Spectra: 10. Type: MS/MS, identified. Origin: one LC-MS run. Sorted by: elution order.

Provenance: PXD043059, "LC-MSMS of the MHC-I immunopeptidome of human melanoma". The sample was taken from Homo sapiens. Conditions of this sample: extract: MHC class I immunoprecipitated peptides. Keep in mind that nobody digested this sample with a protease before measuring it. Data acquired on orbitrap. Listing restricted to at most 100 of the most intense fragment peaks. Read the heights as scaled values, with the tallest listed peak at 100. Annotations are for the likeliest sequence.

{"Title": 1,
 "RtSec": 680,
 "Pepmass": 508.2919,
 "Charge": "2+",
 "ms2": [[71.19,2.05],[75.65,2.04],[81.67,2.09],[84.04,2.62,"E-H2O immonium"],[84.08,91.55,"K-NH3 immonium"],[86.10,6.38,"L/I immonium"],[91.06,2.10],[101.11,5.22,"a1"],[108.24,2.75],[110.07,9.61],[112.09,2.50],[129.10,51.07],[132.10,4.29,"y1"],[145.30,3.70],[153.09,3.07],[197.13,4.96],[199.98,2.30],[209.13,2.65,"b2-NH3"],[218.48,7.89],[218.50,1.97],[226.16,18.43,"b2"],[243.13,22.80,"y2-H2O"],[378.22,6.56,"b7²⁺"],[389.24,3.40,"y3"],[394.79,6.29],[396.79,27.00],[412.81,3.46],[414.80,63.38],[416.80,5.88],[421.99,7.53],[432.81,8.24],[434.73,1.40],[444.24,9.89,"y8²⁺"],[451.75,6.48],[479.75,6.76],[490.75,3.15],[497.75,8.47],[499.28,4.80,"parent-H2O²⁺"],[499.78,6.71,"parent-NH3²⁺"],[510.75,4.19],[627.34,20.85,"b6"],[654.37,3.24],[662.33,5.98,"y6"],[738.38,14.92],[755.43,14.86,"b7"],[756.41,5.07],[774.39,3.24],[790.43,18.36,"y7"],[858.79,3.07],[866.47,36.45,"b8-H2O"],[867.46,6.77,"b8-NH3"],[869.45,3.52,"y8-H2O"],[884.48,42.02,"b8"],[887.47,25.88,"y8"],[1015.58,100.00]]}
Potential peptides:
1. KPKSGEKEI - 99%

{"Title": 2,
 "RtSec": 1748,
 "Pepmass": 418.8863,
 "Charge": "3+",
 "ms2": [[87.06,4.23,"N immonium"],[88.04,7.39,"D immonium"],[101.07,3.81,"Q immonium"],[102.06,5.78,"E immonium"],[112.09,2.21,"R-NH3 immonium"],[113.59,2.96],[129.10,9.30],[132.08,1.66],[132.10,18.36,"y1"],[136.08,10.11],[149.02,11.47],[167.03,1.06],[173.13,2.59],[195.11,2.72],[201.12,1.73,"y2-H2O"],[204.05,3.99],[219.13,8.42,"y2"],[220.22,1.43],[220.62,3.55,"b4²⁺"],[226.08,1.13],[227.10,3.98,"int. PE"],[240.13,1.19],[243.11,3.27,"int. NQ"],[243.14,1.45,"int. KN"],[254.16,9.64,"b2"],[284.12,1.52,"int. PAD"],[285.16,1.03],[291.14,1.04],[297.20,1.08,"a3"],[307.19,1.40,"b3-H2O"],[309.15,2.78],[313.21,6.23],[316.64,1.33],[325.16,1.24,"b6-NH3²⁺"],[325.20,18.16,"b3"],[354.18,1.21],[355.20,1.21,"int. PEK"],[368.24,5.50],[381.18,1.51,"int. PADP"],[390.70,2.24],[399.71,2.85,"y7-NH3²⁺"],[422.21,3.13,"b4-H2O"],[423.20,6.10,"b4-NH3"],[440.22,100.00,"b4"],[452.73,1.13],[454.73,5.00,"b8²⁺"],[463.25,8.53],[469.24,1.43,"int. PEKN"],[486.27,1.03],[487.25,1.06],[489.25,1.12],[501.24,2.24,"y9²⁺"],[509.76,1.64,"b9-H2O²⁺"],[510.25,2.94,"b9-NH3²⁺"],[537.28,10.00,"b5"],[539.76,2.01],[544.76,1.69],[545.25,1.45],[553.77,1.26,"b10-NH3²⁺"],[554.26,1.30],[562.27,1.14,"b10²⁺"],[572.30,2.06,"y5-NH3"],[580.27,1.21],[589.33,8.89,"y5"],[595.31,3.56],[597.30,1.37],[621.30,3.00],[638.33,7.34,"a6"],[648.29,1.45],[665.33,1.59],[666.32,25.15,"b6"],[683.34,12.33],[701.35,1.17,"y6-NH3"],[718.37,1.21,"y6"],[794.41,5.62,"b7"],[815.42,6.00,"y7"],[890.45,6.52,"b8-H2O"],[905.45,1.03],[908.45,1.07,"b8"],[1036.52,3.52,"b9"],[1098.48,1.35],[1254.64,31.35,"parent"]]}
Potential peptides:
1. RPADPEKNQSL - 99%

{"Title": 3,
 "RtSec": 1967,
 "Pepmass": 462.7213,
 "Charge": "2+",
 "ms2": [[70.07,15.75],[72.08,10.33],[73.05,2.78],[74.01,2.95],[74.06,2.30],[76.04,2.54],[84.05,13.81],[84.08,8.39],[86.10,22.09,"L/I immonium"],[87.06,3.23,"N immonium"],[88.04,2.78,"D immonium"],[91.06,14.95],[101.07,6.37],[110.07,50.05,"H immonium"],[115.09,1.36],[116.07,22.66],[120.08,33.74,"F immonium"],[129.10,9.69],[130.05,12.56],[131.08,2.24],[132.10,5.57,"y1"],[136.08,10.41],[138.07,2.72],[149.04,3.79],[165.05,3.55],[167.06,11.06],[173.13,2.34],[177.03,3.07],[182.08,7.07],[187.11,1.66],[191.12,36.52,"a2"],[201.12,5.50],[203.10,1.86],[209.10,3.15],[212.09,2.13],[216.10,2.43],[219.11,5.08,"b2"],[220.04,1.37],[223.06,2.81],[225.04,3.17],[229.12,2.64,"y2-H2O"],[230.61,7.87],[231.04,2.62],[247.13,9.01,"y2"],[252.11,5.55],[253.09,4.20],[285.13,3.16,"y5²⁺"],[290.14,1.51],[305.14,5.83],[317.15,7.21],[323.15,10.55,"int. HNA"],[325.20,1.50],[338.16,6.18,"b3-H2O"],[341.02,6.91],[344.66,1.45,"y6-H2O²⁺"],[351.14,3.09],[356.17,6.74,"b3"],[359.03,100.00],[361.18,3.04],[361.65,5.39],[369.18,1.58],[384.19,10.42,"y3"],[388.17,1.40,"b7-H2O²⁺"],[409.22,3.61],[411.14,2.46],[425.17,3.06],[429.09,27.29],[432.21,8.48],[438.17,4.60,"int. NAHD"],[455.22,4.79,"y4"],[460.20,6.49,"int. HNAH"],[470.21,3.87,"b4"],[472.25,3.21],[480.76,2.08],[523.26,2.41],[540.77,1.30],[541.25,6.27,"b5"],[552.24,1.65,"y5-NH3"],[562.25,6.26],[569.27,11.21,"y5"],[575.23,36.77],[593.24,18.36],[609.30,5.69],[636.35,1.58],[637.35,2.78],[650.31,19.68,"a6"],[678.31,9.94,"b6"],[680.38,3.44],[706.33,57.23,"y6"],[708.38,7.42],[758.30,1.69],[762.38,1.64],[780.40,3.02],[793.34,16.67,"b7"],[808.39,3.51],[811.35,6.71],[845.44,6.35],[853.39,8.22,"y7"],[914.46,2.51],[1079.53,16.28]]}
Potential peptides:
1. AFHNAHDL - 99%

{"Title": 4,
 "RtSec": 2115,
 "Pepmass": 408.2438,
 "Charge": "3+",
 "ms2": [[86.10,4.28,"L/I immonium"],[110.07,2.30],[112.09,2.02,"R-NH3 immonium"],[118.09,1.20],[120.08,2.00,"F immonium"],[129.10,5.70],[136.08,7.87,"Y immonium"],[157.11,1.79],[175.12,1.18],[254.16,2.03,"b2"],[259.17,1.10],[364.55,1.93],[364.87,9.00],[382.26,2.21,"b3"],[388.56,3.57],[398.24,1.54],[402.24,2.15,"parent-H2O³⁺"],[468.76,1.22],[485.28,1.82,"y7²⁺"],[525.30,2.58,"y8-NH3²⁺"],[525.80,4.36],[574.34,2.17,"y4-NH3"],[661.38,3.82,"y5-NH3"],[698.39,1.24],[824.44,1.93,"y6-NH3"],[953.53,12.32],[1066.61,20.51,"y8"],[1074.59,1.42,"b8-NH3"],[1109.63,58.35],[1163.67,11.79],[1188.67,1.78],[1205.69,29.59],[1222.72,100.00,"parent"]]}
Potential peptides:
1. RPKYSFRRL - 90%

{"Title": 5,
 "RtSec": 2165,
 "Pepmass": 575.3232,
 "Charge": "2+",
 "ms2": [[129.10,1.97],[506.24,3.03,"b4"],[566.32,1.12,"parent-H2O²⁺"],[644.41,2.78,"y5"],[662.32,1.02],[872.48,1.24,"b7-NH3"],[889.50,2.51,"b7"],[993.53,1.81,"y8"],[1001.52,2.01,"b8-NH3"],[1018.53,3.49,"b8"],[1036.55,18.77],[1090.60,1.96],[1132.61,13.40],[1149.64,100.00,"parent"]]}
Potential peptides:
1. RYADRVKEL - 90%

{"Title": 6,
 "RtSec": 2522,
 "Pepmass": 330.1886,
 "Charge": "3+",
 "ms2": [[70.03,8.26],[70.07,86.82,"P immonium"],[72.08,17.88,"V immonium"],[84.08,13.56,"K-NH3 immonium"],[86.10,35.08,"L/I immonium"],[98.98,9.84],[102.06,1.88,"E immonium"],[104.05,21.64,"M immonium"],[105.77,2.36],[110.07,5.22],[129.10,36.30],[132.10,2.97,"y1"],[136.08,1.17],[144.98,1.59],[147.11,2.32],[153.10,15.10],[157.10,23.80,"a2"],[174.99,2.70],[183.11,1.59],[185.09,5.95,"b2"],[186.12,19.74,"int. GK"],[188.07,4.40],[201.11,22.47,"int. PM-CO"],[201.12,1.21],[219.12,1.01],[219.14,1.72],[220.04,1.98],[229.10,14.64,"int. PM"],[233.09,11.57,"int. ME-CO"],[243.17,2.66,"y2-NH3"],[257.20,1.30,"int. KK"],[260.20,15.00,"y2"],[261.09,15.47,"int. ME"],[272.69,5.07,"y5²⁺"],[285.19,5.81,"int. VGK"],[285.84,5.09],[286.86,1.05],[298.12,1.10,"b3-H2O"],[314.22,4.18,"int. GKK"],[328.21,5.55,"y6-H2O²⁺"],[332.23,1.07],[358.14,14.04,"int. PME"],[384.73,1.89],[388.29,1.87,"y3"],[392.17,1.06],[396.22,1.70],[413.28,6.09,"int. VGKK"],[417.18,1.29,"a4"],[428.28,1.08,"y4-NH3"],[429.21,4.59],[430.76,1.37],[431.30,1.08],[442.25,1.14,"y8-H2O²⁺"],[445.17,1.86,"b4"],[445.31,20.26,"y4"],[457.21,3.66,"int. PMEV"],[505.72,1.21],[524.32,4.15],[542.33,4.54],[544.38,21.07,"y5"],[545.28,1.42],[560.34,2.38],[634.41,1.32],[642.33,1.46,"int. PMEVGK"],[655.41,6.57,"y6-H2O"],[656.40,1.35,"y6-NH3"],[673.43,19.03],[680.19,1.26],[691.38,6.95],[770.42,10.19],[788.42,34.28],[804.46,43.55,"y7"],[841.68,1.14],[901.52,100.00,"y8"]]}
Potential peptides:
1. SPMEVGKKL - 99%

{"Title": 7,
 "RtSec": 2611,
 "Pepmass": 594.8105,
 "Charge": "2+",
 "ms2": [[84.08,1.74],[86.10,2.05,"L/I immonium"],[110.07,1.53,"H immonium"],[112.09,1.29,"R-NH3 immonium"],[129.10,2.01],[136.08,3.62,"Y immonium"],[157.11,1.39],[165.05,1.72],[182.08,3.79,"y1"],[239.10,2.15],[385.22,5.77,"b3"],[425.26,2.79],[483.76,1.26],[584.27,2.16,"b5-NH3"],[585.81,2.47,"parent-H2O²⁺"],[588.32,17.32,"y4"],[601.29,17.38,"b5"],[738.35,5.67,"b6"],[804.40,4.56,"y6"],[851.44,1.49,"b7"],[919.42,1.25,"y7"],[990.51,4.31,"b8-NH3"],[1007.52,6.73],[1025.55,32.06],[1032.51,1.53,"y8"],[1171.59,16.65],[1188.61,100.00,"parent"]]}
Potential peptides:
1. RLDTDHLRY - 99%

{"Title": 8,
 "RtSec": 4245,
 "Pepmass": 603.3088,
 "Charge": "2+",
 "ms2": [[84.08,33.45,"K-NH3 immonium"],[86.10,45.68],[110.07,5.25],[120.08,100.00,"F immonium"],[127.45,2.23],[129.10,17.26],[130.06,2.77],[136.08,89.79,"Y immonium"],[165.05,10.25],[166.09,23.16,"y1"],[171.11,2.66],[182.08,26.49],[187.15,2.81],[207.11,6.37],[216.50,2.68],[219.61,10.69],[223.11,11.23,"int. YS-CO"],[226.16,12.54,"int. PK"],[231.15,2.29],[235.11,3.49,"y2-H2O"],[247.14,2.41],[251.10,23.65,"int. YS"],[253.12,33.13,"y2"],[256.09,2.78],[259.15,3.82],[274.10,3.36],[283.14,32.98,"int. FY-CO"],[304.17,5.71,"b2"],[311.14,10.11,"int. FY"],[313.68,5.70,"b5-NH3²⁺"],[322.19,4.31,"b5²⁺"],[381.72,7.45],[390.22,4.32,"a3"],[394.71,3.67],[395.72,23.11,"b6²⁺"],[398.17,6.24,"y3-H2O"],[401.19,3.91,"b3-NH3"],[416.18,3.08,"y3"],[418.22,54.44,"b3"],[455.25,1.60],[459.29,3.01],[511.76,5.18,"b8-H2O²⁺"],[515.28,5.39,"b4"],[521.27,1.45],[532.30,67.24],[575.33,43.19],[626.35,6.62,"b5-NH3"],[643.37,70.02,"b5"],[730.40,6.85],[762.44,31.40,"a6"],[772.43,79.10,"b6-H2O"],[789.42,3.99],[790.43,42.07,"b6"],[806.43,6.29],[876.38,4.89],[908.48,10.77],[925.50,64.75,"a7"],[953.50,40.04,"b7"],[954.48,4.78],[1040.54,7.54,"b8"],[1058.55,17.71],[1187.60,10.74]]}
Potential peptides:
1. RFNPKFYSF - 99%

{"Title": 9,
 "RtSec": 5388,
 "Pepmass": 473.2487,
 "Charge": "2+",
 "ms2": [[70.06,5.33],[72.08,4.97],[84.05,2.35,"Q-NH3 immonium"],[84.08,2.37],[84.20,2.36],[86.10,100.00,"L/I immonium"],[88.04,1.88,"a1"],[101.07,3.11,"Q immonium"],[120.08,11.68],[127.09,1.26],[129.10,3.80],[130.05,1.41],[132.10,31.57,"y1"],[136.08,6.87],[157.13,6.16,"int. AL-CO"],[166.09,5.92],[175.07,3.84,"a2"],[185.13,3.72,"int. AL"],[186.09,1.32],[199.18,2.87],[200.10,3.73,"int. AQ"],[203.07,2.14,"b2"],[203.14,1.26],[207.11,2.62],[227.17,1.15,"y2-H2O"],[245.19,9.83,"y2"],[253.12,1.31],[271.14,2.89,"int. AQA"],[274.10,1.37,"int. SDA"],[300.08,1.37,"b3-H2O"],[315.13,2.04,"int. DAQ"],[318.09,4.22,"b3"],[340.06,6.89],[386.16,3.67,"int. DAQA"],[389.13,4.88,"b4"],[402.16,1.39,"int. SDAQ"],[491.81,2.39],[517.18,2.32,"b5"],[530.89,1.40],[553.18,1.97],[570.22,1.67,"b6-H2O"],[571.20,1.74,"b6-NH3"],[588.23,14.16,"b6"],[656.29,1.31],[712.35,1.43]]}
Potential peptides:
1. DSDAQALLL - 99%

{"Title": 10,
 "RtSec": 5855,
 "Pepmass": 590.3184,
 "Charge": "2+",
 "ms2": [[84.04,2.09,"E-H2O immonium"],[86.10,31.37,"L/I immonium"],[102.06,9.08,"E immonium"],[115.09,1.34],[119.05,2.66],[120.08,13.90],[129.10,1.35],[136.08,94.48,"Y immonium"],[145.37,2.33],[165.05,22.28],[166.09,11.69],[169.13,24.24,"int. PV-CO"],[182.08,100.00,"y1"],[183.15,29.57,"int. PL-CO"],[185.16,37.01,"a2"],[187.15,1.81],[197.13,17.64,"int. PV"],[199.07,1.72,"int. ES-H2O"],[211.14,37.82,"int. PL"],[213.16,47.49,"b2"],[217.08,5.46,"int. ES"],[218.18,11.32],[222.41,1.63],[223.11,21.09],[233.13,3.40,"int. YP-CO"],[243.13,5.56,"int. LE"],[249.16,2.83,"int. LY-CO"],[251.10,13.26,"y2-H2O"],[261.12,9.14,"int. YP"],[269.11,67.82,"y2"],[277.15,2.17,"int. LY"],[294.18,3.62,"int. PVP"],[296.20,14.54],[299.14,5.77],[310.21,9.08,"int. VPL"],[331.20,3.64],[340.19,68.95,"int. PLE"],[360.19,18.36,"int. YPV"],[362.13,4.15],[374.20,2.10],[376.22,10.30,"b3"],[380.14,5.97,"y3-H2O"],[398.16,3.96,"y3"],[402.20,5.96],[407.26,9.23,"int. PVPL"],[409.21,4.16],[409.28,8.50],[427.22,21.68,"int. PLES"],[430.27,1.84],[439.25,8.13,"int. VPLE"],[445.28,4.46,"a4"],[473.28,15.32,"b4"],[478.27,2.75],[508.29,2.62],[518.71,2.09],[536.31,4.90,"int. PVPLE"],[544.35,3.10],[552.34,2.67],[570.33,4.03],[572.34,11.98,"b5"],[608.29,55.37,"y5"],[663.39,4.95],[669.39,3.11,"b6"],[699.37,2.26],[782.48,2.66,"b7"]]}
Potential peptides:
1. VLYPVPLESY - 99%